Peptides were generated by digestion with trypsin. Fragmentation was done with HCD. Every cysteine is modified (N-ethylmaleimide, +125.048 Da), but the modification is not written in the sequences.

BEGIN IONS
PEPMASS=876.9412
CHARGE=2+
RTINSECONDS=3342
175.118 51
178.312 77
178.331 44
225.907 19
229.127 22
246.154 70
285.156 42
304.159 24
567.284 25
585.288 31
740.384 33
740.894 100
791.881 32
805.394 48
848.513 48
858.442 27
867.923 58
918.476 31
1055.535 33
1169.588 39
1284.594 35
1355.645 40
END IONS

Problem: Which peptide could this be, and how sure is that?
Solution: GLNLADGGHLTHGAYTR (very high, 99%)

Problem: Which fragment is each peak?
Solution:
175.118: y1
285.156: b3
567.284: y5
585.288: y11^2
791.881: y15^2
805.394: y7
867.923: precursor-H2O^2
918.476: y8
1055.535: y9
1169.588: y11
1284.594: y12
1355.645: y13

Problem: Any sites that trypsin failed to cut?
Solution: None were missed.

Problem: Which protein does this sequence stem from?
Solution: glycine hydroxymethyltransferase (FGENESH: predicted gene_10.321, A0A0K3CKY5, Rhodotorula toruloides), residues 132 to 148.

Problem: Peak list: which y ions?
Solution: y1, y5, y7, y8, y9, y11, y12, y13 and y15.

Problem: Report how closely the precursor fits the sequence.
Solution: The computed m/z is 876.9424; the error is therefore -1.4 ppm.